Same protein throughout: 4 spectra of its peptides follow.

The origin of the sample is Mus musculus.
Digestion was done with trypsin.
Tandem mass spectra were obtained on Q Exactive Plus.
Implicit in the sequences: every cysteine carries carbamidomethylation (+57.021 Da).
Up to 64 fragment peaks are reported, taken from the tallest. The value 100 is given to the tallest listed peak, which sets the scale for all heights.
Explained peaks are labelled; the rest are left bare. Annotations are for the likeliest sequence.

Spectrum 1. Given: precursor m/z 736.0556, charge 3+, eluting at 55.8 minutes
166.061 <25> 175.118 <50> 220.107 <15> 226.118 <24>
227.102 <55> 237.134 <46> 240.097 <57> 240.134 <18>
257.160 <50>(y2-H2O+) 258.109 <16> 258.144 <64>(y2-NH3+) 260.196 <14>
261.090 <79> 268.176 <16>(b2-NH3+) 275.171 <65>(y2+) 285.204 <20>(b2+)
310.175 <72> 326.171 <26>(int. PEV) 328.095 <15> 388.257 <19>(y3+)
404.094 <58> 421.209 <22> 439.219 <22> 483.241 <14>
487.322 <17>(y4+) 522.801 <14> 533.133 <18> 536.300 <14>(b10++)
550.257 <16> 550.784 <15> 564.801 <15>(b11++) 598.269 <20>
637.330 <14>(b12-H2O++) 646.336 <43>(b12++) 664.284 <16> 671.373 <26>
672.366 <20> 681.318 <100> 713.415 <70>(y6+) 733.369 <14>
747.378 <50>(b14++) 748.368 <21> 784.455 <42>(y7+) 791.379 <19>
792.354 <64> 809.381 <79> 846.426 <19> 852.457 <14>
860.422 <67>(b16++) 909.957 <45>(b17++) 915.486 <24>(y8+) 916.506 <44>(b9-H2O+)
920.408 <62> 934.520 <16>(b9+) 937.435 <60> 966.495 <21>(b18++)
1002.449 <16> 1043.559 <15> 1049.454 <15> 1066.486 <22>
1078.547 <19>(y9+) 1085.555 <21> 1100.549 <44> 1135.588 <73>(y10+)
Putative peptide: KRPHASVGTHGYMAPEVLQK [near certain, 99%]

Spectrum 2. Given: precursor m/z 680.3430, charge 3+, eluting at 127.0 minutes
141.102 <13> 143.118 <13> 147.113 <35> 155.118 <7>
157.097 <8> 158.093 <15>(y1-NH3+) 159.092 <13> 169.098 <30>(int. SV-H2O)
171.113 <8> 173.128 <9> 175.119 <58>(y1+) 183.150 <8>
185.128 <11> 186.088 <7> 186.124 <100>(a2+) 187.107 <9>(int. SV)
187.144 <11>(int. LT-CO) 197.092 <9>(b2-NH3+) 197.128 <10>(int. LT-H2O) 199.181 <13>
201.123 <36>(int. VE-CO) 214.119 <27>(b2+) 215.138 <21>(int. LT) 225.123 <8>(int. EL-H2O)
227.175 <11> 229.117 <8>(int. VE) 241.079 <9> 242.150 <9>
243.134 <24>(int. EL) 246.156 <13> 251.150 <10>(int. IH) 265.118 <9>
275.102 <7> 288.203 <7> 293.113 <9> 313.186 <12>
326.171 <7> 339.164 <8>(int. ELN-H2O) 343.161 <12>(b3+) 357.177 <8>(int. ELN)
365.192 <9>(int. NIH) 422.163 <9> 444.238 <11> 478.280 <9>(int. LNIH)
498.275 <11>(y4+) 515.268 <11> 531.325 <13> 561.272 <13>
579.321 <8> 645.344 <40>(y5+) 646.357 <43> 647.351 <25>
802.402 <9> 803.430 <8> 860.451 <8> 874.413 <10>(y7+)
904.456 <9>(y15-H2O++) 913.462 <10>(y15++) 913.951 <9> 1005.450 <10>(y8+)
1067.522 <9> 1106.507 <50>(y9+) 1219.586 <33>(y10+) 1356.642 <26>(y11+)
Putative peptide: NVELNIHLTMNDFSVHR [near certain, 99%]

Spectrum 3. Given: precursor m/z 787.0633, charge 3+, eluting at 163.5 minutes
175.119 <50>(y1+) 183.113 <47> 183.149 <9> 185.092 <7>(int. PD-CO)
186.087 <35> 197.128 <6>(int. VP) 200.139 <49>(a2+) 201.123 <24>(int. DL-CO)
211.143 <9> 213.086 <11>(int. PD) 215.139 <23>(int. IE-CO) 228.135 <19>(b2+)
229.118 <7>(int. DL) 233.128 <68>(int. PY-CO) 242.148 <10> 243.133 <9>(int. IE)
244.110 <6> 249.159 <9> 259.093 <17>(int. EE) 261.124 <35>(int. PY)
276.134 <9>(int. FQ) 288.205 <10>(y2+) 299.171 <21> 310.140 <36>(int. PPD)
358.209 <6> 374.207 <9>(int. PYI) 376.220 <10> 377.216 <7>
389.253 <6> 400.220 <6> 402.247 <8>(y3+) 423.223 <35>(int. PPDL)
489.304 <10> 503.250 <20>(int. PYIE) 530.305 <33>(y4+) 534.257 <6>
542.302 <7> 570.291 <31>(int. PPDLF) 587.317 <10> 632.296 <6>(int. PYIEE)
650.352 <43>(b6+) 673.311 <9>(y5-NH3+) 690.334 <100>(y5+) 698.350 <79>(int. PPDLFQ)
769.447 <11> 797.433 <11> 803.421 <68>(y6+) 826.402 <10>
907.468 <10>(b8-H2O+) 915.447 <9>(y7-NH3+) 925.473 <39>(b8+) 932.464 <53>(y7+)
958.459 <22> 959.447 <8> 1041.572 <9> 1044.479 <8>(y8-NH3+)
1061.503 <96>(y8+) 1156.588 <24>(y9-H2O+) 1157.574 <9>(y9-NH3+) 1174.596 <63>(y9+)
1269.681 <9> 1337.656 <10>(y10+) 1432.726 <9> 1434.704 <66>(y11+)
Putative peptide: QVPPDLFQPYIEEICQNLR [near certain, 99%]

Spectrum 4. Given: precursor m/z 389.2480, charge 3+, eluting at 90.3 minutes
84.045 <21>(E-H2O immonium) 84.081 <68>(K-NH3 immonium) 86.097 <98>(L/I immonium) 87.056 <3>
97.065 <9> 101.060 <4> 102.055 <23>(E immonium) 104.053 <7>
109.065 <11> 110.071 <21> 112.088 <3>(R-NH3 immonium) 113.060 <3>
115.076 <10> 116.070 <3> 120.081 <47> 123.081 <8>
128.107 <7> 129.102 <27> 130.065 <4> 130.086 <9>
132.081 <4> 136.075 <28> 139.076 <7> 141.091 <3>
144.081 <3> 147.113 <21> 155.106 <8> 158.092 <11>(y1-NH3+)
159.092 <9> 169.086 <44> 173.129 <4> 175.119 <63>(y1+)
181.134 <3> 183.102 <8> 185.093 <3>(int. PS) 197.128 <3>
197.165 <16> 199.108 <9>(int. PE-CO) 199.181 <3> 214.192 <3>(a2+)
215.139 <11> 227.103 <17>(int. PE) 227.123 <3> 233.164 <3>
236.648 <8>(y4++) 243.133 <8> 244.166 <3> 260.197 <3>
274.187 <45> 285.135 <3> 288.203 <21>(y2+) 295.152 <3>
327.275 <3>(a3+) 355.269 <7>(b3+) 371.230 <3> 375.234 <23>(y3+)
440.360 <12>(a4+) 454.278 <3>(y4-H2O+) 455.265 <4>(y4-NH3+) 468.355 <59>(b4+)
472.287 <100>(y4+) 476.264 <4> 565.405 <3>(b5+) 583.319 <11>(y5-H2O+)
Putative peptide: KILLPEPSIR [near certain, 99%]

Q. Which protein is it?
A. Beta-adrenergic receptor kinase 1 (Grk2, Q99MK8).

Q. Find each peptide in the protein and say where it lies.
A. KILLPEPSIR (31-40), QVPPDLFQPYIEEICQNLR (140-158), NVELNIHLTMNDFSVHR (179-195), KRPHASVGTHGYMAPEVLQK (345-364).

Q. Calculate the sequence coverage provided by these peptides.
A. The peptides include 66 of the 689 residues of the protein (10%).